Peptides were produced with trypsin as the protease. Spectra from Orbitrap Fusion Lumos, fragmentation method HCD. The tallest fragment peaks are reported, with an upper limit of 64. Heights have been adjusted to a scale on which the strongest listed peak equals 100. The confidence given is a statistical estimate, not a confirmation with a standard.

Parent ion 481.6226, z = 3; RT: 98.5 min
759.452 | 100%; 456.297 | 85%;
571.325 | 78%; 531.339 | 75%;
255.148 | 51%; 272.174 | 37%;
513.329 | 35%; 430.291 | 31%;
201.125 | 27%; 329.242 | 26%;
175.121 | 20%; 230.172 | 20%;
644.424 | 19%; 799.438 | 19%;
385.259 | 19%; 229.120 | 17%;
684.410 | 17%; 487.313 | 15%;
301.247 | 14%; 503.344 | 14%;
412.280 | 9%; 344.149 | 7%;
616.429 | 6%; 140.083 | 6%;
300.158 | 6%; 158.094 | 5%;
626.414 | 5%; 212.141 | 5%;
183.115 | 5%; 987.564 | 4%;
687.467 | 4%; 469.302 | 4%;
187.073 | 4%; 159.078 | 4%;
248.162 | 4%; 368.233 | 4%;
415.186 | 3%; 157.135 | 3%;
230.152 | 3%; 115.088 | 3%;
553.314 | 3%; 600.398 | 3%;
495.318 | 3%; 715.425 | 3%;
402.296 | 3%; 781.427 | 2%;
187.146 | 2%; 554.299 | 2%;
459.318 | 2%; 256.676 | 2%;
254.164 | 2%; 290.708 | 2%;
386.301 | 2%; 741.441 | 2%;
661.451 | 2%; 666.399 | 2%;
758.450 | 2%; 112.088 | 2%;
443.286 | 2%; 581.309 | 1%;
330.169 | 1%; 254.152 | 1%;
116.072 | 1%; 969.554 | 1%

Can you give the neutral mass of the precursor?
1441.846 Da. Working: subtract the proton mass 1.00728 from the m/z, then multiply by 3.

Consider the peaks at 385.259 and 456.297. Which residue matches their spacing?
The gap is 71.038, which matches alanine (A), residue mass 71.037.

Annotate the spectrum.
175.121 y_1
272.174 y_2
385.259 y_3
456.297 y_4
571.325 y_5
684.410 y_6
799.438 y_7
329.242 b_1
430.291 b_2
531.339 b_3
644.424 b_4
759.452 b_5
987.564 b_7
158.094 y_1-NH3
254.164 y_2-H2O
255.148 y_2-NH3
368.233 y_3-NH3
553.314 y_5-H2O
554.299 y_5-NH3
666.399 y_6-H2O
781.427 y_7-H2O
412.280 b_2-H2O
513.329 b_3-H2O
626.414 b_4-H2O
741.441 b_5-H2O
969.554 b_7-H2O
301.247 a_1
402.296 a_2
503.344 a_3
616.429 a_4
159.078 internal DA-CO
187.073 internal DA
201.125 internal LD-CO
229.120 internal LD
300.158 internal LDA
330.169 internal TLD
344.149 internal DLD
415.186 internal DLDA
112.088 R-NH3 immonium
230.172 whole tag

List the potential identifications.
  [TMT6plex]-VTTLDLDALPR [secure, 99%]

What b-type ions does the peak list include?
b1, b2, b3, b4, b5 and b7.

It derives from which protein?
Asparagine--tRNA ligase (asnS, Q24MK1), residues 176 to 186.